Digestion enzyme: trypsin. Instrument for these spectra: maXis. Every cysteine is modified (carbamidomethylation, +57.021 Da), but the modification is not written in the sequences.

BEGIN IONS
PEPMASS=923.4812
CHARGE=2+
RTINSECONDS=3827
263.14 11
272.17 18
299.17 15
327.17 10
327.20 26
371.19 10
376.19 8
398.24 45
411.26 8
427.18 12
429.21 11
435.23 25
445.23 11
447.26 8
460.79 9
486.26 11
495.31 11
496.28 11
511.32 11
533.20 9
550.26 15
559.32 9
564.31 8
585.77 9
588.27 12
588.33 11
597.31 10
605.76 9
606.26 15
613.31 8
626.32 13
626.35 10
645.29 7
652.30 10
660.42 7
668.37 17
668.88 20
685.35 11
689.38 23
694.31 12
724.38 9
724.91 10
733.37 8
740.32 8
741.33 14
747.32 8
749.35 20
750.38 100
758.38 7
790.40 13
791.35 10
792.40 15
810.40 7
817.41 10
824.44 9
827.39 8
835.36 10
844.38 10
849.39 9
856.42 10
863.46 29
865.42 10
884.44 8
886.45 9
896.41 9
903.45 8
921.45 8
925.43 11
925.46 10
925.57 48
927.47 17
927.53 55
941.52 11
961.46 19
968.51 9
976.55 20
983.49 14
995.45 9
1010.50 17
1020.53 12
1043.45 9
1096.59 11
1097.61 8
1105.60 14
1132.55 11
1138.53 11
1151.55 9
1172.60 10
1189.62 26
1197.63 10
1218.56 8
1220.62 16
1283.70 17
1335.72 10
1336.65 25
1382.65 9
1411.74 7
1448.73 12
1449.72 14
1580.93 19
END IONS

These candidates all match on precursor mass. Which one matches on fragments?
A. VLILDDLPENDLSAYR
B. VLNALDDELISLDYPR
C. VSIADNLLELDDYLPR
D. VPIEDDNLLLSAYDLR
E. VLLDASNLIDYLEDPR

Answer: B
Count the b and y ions that match: 1 for A, 17 for B, 2 for C, 0 for D and 2 for E.

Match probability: 99%
Fragment matches:
mz,ion
272.17,y2
299.17,LNA internal
327.20,b3
398.24,b4
435.23,y3
511.32,b5
550.26,y4
626.35,b6
750.38,y6
817.41,y14(2+)
863.46,y7
865.42,y15-NH3(2+)
976.55,y8
983.49,b9
1096.59,b10
1105.60,y9
1220.62,y10
1411.74,b13
1448.73,y12
1449.72,y12 isotope